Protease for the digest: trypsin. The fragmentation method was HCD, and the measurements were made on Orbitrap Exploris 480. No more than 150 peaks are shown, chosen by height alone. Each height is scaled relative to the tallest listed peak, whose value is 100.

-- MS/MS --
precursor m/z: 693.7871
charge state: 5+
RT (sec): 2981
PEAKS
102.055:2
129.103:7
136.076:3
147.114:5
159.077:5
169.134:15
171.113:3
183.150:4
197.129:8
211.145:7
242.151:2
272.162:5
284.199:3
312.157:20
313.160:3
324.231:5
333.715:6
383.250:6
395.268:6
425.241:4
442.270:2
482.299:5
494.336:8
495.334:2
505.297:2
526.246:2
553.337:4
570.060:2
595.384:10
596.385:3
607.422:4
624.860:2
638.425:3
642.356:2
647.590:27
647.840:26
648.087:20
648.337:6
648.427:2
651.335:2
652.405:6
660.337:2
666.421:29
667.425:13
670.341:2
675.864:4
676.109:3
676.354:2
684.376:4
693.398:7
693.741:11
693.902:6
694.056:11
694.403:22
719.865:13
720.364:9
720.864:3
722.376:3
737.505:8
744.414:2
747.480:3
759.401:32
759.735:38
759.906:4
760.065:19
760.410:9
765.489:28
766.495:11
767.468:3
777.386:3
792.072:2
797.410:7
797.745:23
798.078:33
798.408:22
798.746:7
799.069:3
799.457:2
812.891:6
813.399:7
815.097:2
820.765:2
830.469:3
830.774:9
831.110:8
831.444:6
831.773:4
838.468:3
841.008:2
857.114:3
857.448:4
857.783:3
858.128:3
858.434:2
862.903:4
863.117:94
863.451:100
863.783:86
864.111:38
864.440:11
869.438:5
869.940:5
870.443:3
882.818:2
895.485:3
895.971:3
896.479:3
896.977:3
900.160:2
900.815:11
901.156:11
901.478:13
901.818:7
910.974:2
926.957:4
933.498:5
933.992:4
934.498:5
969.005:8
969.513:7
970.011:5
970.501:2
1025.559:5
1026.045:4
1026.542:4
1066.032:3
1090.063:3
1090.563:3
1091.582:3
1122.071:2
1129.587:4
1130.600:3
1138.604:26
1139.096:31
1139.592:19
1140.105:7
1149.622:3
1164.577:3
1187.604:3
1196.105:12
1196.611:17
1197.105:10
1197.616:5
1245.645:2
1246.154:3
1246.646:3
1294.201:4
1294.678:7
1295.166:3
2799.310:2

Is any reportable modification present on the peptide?
None to report.

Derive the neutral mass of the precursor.
3463.899 Da, where the mass equals 5 times (m/z − 1.00728).

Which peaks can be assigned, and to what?
863.451 -> y24(3+) 13C; 863.117 -> y24(3+); 863.783 -> y24(3+) 13C2; 864.111 -> y24(3+) 13C3; 759.735 -> y21(3+) 13C; 798.078 -> y22(3+) 13C; 759.401 -> y21(3+); 1139.096 -> y21(2+) 13C; 666.421 -> b7; 765.489 -> b8; 1138.604 -> y21(2+); 797.745 -> y22(3+); 798.408 -> y22(3+) 13C2; 312.157 -> int. PVD; 760.065 -> y21(3+) 13C2; 1139.592 -> y21(2+) 13C2; 1196.611 -> y22(2+) 13C; 169.134 -> int. PV-CO; 667.425 -> b7 13C; 719.865 -> y13(2+); 1196.105 -> y22(2+); 766.495 -> b8 13C; 901.156 -> y25(3+) 13C; 900.815 -> y25(3+); 595.384 -> b6; 1197.105 -> y22(2+) 13C2; 830.774 -> y23(3+); 720.364 -> y13(2+) 13C; 969.005 -> y18(2+); 494.336 -> int. PLLAV; 197.129 -> int. PV; 831.110 -> y23(3+) 13C; 129.103 -> y1-H2O; 798.746 -> y22(3+) 13C3; 813.399 -> y15(2+) 13C; 211.145 -> int. LP; 797.410 -> y7; 969.513 -> y18(2+) 13C; 652.405 -> int. PELAKL; 812.891 -> y15(2+); 831.444 -> y23(3+) 13C2; 395.268 -> int. PLLA; 869.438 -> y16(2+); 324.231 -> int. LPL; 1025.559 -> y19(2+); 933.498 -> y17(2+); 482.299 -> b5; 970.011 -> y18(2+) 13C2; 869.940 -> y16(2+) 13C; 1197.616 -> y22(2+) 13C3; 934.498 -> y17(2+) 13C2; 272.162 -> b3; 147.114 -> y1; 159.077 -> b2; 933.992 -> y17(2+) 13C; 607.422 -> int. PLLAVL; 831.773 -> y23(3+) 13C3; 183.150 -> int. LP-CO; 425.241 -> int. LPVD; 1129.587 -> y21-H2O(2+); 720.864 -> y13(2+) 13C2; 777.386 -> y14(2+); 171.113 -> int. GL; 870.443 -> y16(2+) 13C2; 313.160 -> int. PVD 13C; 1187.604 -> y22-NH3(2+); 638.425 -> a7; 1090.563 -> y20(2+) 13C; 1090.063 -> y20(2+); 284.199 -> int. LAV; 1246.154 -> y23(2+) 13C; 1246.646 -> y23(2+) 13C2; 747.480 -> b8-H2O; 136.076 -> Imm-Y; 596.385 -> b6 13C; 1245.645 -> y23(2+); 102.055 -> Imm-E; 505.297 -> y5; 442.270 -> int. ELAK; 651.335 -> int. PVDPEL

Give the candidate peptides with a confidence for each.
  TGLPLLAVLPVDPELAKLADAGRIEDYEGTSLK, 99%

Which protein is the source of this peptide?
Iron-sulfur cluster carrier protein (SAMN02745219_03435, A0A1M6MHC4, Desulfofundulus thermosubterraneus), residues 235 to 267.

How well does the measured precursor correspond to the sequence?
Referenced to the computed m/z of 693.7836, the error is +5.1 ppm.

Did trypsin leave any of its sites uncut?
Missed cleavages: 2; C-terminal to K17 and R23.